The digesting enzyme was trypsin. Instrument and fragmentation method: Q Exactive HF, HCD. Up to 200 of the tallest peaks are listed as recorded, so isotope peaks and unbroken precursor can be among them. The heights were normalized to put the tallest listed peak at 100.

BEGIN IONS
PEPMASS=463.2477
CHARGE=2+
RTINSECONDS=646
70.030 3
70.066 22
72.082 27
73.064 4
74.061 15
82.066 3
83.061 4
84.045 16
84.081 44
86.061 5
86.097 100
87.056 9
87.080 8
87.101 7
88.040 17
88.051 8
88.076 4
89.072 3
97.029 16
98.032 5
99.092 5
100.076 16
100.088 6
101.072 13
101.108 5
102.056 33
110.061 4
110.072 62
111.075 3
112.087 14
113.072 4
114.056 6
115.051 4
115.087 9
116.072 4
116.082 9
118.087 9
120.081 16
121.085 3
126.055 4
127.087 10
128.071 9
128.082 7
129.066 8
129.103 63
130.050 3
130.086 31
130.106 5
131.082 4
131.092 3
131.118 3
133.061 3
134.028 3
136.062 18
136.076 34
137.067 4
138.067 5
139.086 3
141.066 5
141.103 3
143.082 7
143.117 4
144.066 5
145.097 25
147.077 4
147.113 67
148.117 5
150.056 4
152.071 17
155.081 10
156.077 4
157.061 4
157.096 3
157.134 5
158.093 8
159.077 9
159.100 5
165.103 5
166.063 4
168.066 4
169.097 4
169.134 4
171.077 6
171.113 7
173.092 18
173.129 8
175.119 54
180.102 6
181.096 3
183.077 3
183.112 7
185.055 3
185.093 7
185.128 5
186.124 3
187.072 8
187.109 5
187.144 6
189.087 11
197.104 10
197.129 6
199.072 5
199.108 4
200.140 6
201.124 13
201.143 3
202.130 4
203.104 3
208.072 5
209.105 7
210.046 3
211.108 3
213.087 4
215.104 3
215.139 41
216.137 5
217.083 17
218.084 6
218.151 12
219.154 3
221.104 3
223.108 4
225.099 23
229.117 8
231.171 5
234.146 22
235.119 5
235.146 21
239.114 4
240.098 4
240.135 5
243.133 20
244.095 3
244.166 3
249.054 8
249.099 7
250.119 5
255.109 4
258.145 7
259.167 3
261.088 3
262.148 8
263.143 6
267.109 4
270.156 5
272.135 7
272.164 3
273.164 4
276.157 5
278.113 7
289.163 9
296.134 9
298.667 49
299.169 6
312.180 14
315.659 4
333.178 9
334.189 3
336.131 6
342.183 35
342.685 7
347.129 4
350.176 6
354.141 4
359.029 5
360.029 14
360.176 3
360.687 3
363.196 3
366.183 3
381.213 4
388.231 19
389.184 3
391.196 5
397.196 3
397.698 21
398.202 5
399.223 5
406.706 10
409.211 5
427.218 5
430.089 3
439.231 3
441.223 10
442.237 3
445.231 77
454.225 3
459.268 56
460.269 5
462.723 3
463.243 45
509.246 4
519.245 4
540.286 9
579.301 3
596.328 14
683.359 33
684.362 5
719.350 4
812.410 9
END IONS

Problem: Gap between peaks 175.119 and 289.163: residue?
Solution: The two peaks differ by 114.044; this matches asparagine (N), residue mass 114.043.

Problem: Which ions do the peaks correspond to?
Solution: imm. L/I 86.097; imm. H 110.072; y4 459.268; y1 175.119; y5 2+ 298.667; a2 215.139; y6 2+ 342.183; y6 683.359; imm. E 102.056; imm. V 72.082; y7-H2O 2+ 397.698; b2 243.133; y3 388.231; imm. E-H2O 84.045; imm. R-NH3 112.087; y5 596.328; y7 2+ 406.706; imm. N 87.056; y6-H2O 2+ 333.178; y2 289.163; internal-SHA 296.134; y1-NH3 158.093; y2-NH3 272.135; y6 2+ isotope 342.685; imm. L/I isotope 87.101; y5 2+ isotope 299.169; internal-ESH-H2O 336.131; y7-H2O 2+ isotope 398.202; y4 isotope 460.269; y6 isotope 684.362; internal-ESH 354.141; imm. H isotope 111.075; y4-NH3 442.237; y5-NH3 579.301

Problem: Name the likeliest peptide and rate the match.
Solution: {"LESHAVNR": "secure"}

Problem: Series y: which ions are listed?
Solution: y1, y2, y3, y4, y5, y6 and y7.

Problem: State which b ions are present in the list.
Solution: b2.